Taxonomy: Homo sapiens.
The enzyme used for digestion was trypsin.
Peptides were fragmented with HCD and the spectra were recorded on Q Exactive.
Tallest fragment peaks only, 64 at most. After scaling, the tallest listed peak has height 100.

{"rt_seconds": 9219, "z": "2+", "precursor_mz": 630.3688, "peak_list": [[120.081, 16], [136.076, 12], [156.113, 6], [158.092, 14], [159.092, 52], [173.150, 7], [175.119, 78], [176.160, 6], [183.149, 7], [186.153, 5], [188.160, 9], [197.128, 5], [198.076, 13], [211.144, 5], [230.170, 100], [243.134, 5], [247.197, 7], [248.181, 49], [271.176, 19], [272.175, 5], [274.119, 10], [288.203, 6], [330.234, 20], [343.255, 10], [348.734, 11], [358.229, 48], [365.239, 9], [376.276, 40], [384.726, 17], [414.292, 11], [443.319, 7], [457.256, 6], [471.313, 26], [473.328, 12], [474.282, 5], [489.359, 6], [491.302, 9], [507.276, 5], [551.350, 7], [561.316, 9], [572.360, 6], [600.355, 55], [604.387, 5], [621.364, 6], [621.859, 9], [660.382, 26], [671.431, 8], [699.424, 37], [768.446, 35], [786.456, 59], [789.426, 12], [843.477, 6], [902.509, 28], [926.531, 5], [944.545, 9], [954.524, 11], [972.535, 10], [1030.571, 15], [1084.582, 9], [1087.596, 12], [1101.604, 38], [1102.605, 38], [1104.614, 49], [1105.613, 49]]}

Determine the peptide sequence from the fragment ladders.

The neutral mass of the precursor (m/z 630.3688, 2+) is 1258.723 Da.

The y series goes from the C-terminus, and its starting value is water plus a proton (19.018):
y1 175.119: +156.101 = R
y2 288.203: +113.084 = L/I
y3 474.282: +186.079 = W
y4 561.316: +87.034 = S
y5 660.382: +99.066 = V
y6 789.426: +129.044 = tentatively E
y7 902.509: +113.083 = L/I
MH+ - last y ion: 357.22 = Q with the terminal +229.16

b series, N-terminal end first, starting from the mass of a proton (1.007):
b1 358.229: +357.222 = Q with the terminal +229.16
b2 471.313: +113.084 = L/I
b3 600.355: +129.042 = tentatively E
b4 699.424: +99.069 = V
b5 786.456: +87.032 = S
b6 972.535: +186.079 = W
Difference between MH+ less water and the last b ion: 269.18 = possibly L/I + R

Putting the steps together: [TMT6plex]-QL<129.042>VSWLR. This is not a full sequence. Read L as L or I.

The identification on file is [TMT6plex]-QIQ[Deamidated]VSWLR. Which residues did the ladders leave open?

Q[Deamidated] accounts for the 129.042 gap (calc. 129.043).
Total: 1258.724 Da calculated, 1258.723 Da from the precursor.

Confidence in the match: 99%
Fragment assignments: 175.119 [y1] | 288.203 [y2] | 474.282 [y3] | 561.316 [y4] | 660.382 [y5] | 789.426 [y6] | 902.509 [y7] | 358.229 [b1] | 471.313 [b2] | 600.355 [b3] | 699.424 [b4] | 786.456 [b5] | 972.535 [b6] | 158.092 [y1-NH3] | 271.176 [y2-NH3] | 457.256 [y3-NH3] | 768.446 [b5-H2O] | 954.524 [b6-H2O] | 330.234 [a1] | 443.319 [a2] | 572.360 [a3] | 671.431 [a4] | 944.545 [a6] | 621.364 [precursor-H2O++] | 621.859 [precursor-NH3++] | 243.134 [internal-IQ[Deamidated]] | 274.119 [internal-SW] | 159.092 [W immonium] | 230.170 [tag ion]